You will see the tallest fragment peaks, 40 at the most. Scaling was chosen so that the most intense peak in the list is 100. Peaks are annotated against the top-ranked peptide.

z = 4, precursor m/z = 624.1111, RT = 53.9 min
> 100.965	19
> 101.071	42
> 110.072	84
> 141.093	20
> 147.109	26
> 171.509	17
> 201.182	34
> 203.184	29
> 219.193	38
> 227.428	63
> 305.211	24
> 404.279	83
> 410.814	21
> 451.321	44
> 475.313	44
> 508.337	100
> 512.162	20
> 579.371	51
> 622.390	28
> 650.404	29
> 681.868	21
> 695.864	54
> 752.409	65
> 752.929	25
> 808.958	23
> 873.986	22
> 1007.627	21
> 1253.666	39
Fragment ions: 101.071 imm. Q | 110.072 imm. H | 305.211 cleaved tag | 404.279 b1 | 451.321 y1 | 475.313 b2 | 508.337 y2 | 579.371 y3 | 622.390 b3 | 650.404 y4 | 695.864 b11^2+ | 752.409 b12^2+ | 808.958 b13^2+ | 1253.666 b10
Top candidate: (+304.21)-VAFTGSTEVGHLIQVAAGK(+304.21)
Chance of being right: 99%
Precursor error: -2.4 ppm; Protein match: aldehyde dehydrogenase (NAD(+)) (ALDH2, A0A8C2RNY7); Protein positions: 261-279; Protein's organism: Capra hircus; Residues the ladder does not order: T4-G10, Q14-V15

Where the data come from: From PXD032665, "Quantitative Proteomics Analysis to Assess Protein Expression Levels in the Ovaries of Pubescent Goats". Sample: Capra hircus. Recorded for this sample: strain: Anhui white goat; material: ovary; itraq mix: prepubertal and pubertal ovaries. The peptides come from proteins digested with trypsin. Run on Q Exactive HF.